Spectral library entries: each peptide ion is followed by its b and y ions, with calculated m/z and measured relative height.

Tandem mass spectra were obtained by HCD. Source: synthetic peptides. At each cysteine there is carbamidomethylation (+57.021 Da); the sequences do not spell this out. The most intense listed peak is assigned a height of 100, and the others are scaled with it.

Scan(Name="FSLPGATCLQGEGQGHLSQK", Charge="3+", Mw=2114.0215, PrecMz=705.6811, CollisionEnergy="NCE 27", peakList=[(884.43,100,"y_17²⁺"),(235.11,10,"b_2"),(835.90,8,"y_16²⁺"),(771.87,5,"y_14²⁺"),(1040.51,5,"y_10"),(362.20,4,"y_3"),(940.97,4,"y_18²⁺"),(669.37,3,"y_6"),(854.45,3,"y_8"),(984.97,3,"b_19²⁺"),(147.11,2,"y_1"),(520.76,2,"y_10²⁺"),(721.35,2,"y_13²⁺"),(807.39,2,"y_15²⁺"),(984.48,2,"y_19²⁺"),(348.19,1,"b_3"),(427.73,1,"y_8²⁺"),(475.29,1,"y_4"),(1168.57,1,"y_11")])

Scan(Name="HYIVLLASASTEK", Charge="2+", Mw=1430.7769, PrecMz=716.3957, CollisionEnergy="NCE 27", peakList=[(1131.66,100,"y_11"),(301.13,92,"b_2"),(1018.58,54,"y_10"),(414.21,37,"b_3"),(1294.73,36,"y_12"),(919.51,35,"y_9"),(806.43,30,"y_8"),(513.28,25,"b_4"),(693.34,23,"y_7"),(622.30,15,"y_6"),(626.37,15,"b_5"),(739.45,12,"b_6"),(810.49,11,"b_7"),(147.11,9,"y_1"),(377.20,6,"y_3"),(464.24,6,"y_4"),(535.27,6,"y_5"),(276.16,2,"y_2"),(897.52,2,"b_8"),(1055.59,2,"b_10")])

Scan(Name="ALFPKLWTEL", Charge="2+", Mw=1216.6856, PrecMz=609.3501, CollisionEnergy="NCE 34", peakList=[(886.50,100,"y_7"),(185.13,83,"b_2"),(132.10,41,"y_1"),(1033.57,28,"y_8"),(789.45,15,"y_6"),(443.76,12,"y_7²⁺"),(670.43,12,"b_6"),(332.20,11,"b_3"),(856.51,9,"b_7"),(362.19,8,"y_3"),(548.27,8,"y_4"),(261.14,7,"y_2"),(957.56,7,"b_8"),(1086.60,7,"b_9"),(517.29,6,"y_8²⁺"),(661.36,5,"y_5"),(429.25,2,"b_4")])

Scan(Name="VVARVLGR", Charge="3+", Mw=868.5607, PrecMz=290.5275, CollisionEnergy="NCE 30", peakList=[(385.75,100,"y_7²⁺"),(336.22,76,"y_6²⁺"),(444.29,27,"y_4"),(175.12,16,"y_1"),(345.22,16,"y_3"),(232.14,8,"y_2"),(300.70,4,"y_5²⁺"),(426.28,3,"b_4"),(199.14,2,"b_2")])

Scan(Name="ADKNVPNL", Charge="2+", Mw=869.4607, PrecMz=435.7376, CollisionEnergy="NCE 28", peakList=[(528.28,100,"b_5"),(343.20,58,"y_3"),(132.10,24,"y_1"),(739.37,22,"b_7"),(429.21,18,"b_4"),(246.14,17,"y_2"),(684.40,14,"y_6"),(187.07,8,"b_2"),(313.17,8,"b_6²⁺"),(625.33,8,"b_6"),(315.17,7,"b_3"),(799.43,7,"y_7"),(370.19,4,"b_7²⁺"),(442.27,2,"y_4")])

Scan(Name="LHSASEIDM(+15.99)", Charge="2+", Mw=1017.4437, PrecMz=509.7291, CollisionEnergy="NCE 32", peakList=[(166.05,100,"y_1"),(281.08,55,"y_2"),(251.15,45,"b_2"),(625.29,42,"b_6"),(338.18,15,"b_3"),(738.38,13,"b_7"),(409.22,9,"b_4"),(496.25,7,"b_5"),(394.16,3,"y_3"),(369.69,2,"b_7²⁺")])

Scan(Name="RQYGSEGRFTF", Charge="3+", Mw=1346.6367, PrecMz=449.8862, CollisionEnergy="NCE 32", peakList=[(166.09,100,"y_1"),(627.32,41,"y_5"),(285.17,32,"b_2"),(505.25,28,"b_4"),(592.28,15,"b_5"),(756.37,15,"y_6"),(448.23,13,"b_3"),(467.73,13,"b_8²⁺"),(843.40,9,"y_7"),(570.30,8,"y_4"),(267.13,4,"y_2"),(591.79,4,"b_10²⁺"),(900.42,4,"y_8"),(285.66,2,"y_4²⁺"),(541.26,2,"b_9²⁺")])

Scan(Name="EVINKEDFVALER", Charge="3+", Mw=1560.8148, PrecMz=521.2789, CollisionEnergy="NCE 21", peakList=[(488.28,100,"y_4"),(667.36,36,"y_11²⁺"),(417.25,26,"y_3"),(587.35,20,"y_5"),(610.82,20,"y_10²⁺"),(294.18,12,"y_5²⁺"),(244.65,11,"y_4²⁺"),(304.16,9,"y_2"),(229.12,7,"b_2"),(975.48,6,"b_8"),(553.80,5,"y_9²⁺"),(367.71,3,"y_6²⁺"),(537.78,3,"b_9²⁺"),(175.12,2,"y_1"),(209.13,2,"y_3²⁺"),(716.89,2,"y_12²⁺"),(734.42,2,"y_6"),(828.41,2,"b_7"),(573.30,1,"b_10²⁺"),(849.45,1,"y_7")])

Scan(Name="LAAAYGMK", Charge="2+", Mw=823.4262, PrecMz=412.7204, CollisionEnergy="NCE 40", peakList=[(335.17,100,"y_3"),(147.11,71,"y_1"),(498.24,62,"y_4"),(185.13,50,"b_2"),(278.15,44,"y_2"),(640.31,29,"y_6"),(569.28,26,"y_5"),(711.35,19,"y_7"),(256.17,6,"b_3")])

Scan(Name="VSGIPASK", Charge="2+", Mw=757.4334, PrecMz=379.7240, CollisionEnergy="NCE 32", peakList=[(402.23,100,"y_4"),(659.37,34,"y_7"),(234.14,20,"y_2"),(572.34,14,"y_6"),(187.11,9,"b_2"),(305.18,6,"y_3"),(244.13,3,"b_3"),(147.11,2,"y_1"),(515.32,2,"y_5")])

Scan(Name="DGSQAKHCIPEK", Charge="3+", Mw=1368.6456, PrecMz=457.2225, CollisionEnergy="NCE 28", peakList=[(599.31,100,"y_10²⁺"),(373.21,93,"y_3"),(491.76,59,"y_8²⁺"),(627.82,53,"y_11²⁺"),(147.11,38,"y_1"),(555.79,36,"y_9²⁺"),(173.06,33,"b_2"),(392.19,33,"y_6²⁺"),(646.32,27,"y_5"),(783.38,22,"y_6"),(442.69,21,"b_8²⁺"),(612.28,21,"b_11²⁺"),(456.24,19,"y_7²⁺"),(486.29,15,"y_4"),(499.23,15,"b_9²⁺"),(260.09,14,"b_3"),(997.45,9,"b_9"),(362.67,8,"b_7²⁺"),(276.16,6,"y_2"),(323.67,6,"y_5²⁺"),(459.18,5,"b_5"),(911.48,5,"y_7"),(982.51,5,"y_8"),(388.15,3,"b_4"),(587.28,3,"b_6"),(884.37,3,"b_8"),(187.11,1,"y_3²⁺")])

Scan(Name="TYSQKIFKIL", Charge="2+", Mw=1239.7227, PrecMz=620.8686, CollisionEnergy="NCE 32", peakList=[(265.12,100,"b_2"),(721.39,78,"b_6"),(245.19,63,"y_2"),(868.46,59,"b_7"),(976.62,53,"y_8"),(555.32,50,"b_9²⁺"),(488.81,28,"y_8²⁺"),(373.28,26,"y_3"),(608.30,23,"b_5"),(761.53,23,"y_6"),(996.55,22,"b_8"),(520.35,21,"y_4"),(570.34,17,"y_9²⁺"),(352.15,16,"b_3"),(132.10,15,"y_1"),(480.21,15,"b_4"),(498.78,13,"b_8²⁺"),(633.43,12,"y_5"),(361.20,10,"b_6²⁺"),(889.59,7,"y_7"),(1109.64,3,"b_9"),(381.27,2,"y_6²⁺"),(1139.68,2,"y_9"),(445.30,1,"y_7²⁺")])

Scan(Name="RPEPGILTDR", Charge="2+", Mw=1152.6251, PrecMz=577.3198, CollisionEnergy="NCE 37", peakList=[(175.12,100,"y_1"),(771.44,57,"y_7"),(997.53,40,"y_9"),(979.52,37,"b_9"),(650.36,21,"b_6"),(383.20,20,"b_3"),(254.16,16,"b_2"),(763.45,13,"b_7"),(537.28,9,"b_5"),(386.22,7,"y_7²⁺"),(504.28,7,"y_4"),(900.48,6,"y_8"),(674.38,5,"y_6"),(391.19,4,"y_3"),(864.49,4,"b_8"),(290.15,3,"y_2"),(499.27,3,"y_9²⁺")])